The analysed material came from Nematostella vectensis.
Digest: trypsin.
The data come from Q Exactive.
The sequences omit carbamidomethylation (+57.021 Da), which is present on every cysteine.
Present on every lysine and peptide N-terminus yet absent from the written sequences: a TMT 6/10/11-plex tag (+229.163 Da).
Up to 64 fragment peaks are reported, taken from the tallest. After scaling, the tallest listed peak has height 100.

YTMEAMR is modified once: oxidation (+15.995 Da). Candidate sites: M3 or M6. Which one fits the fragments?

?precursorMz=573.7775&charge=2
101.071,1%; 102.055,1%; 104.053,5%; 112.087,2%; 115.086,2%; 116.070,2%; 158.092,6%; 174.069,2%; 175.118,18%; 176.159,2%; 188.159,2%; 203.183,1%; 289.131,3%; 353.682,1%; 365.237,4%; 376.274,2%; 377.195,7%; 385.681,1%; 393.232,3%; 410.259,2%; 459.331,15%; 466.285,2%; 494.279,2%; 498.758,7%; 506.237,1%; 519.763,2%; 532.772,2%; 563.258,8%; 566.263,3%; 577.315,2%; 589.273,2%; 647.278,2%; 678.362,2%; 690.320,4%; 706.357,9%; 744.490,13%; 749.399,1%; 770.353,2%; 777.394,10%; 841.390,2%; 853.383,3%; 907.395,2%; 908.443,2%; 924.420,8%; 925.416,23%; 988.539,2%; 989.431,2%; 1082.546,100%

The modified site is M3, giving YTM[+15.9949]EAMR. Modification at M3 explains y3 at 377.195, b4 at 770.353 and b5 at 841.390; modification at M6 does not.

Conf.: firm, 99%
Fragment annotation: 102.06 = E immonium | 104.05 = M immonium | 112.09 = R-NH3 immonium | 158.09 = y1-NH3 | 175.12 = y1 | 289.13 = y2-NH3 | 365.24 = a1 | 377.20 = y3 | 393.23 = b1 | 466.29 = a2 | 494.28 = b2 | 506.24 = y4 | 577.32 = b3-CH4SO | 589.27 = y5-CH4SO | 690.32 = y6-CH4SO | 706.36 = b4-CH4SO | 770.35 = b4 | 777.39 = b5-CH4SO | 841.39 = b5